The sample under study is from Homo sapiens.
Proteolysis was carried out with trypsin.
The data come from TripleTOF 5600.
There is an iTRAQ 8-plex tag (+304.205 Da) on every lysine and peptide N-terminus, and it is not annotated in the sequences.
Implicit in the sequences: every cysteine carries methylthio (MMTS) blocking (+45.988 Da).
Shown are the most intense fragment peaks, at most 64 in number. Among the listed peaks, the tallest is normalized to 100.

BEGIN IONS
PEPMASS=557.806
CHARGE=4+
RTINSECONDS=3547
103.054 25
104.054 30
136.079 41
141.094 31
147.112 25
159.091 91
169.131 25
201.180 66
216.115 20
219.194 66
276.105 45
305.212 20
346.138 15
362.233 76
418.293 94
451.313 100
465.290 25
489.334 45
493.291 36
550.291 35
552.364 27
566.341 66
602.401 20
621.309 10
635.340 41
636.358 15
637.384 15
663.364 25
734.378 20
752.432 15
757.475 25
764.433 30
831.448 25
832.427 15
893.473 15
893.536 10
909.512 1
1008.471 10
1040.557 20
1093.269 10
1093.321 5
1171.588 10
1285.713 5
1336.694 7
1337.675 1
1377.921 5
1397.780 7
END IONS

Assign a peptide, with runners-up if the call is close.
LAM[Oxidation]QEFMILPVGAANFR 90%

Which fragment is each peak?
y8 = 831.448 | b1 = 418.293 | b2 = 489.334 | b3 = 636.358 | b4 = 764.433 | b5 = 893.473 | b6 = 1040.557 | b7 = 1171.588 | Imm-M = 104.054 | intact tag = 305.212

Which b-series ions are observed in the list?
b1, b2, b3, b4, b5, b6 and b7.

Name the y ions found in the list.
y8.

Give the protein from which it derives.
Alpha-enolase (ENO1, P06733), residues 163 to 179.